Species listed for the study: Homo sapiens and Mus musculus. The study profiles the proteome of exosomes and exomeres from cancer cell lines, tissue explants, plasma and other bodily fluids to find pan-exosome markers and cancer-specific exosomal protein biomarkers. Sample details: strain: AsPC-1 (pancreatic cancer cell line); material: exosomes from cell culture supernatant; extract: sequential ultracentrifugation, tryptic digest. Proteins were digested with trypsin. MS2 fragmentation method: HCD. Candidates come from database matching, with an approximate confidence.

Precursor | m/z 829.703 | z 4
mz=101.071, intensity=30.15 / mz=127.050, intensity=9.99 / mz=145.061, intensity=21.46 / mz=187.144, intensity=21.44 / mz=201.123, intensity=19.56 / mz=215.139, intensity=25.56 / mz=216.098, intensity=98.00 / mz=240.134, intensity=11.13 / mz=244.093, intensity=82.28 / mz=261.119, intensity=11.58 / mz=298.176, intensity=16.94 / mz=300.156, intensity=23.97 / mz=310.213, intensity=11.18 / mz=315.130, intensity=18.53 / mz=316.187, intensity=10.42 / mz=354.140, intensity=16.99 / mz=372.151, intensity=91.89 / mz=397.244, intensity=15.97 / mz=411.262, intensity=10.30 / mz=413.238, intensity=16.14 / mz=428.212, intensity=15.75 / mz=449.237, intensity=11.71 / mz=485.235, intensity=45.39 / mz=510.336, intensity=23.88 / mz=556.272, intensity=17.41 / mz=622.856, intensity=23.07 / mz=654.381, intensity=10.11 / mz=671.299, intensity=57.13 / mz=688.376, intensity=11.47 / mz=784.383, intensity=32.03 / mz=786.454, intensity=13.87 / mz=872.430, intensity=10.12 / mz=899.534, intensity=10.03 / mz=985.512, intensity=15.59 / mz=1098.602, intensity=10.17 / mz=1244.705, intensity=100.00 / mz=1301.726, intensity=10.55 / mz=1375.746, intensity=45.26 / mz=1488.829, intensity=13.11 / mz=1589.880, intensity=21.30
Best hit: [Carbamidomethyl]-DAQIADILSTAGTVVTITIMPTFIFEHIIK (40%); something else (60%)
Neutral mass: 3314.783 Da
Peak labels:
101.071,immonium Q
145.061,a1
187.144,y3(2+)
201.123,int(LS)
215.139,int(TI)
216.098,a2
244.093,b2
298.176,int(TIT-H2O)
300.156,int(IAD)
316.187,int(TIT)
354.140,b3-H2O
372.151,b3
413.238,int(IADI)
428.212,int(QIAD)
485.235,b4
510.336,y4
556.272,b5
622.856,y10(2+)
671.299,b6
688.376,y11(2+)
784.383,b7
786.454,y6
899.534,y7
1244.705,y10
1375.746,y11
1488.829,y12
1589.880,y13